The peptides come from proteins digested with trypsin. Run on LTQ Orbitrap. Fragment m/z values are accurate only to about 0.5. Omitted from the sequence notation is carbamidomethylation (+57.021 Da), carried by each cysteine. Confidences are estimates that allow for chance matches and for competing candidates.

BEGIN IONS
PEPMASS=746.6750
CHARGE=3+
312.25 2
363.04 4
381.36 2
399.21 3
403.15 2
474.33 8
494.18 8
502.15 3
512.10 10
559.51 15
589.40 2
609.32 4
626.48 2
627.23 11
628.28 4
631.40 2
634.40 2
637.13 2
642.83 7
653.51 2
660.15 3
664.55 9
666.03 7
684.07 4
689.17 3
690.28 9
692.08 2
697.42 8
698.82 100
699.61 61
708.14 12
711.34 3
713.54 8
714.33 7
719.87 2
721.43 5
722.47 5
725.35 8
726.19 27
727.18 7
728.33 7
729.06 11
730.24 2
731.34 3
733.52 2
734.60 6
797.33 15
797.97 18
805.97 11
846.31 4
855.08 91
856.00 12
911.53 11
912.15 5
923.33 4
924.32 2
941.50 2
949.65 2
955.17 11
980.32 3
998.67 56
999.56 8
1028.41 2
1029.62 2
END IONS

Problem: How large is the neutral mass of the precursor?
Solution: Neutral mass: 2237.003 Da; formula: (m/z − 1.00728) × 3.

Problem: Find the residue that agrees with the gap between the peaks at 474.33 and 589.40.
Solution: The difference is 115.07, which corresponds to aspartate (D), residue mass 115.03.

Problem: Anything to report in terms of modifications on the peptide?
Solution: Yes, list phosphorylation on S10.

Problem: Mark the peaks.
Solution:
698.82: y12-H3PO4^2 or y11^2
855.08: y14^2
998.67: y17^2
797.33: y13^2
559.51: y9^2
805.97: y14-H3PO4^2
627.23: b6-H2O
911.53: y15^2
955.17: y16^2
512.10: b10-H3PO4^2 or b5-H2O
690.28: b12^2 or y11-H2O^2
474.33: y4
642.83: y10^2
628.28: b6-H2O 13C
399.21: b4-H2O
589.40: y5
949.65: y17-H3PO4^2
312.25: b3-H2O

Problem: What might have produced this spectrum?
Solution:
* EISSLDVPLS[Phospho]PCRDDEGIR	0.99

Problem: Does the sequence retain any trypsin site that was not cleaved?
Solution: After R13; 1 in total.

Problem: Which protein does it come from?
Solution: Symplekin (AXX17_At1g27980, A0A178WK22), residues 632 to 650 (not unique: other genes encoding it, 6).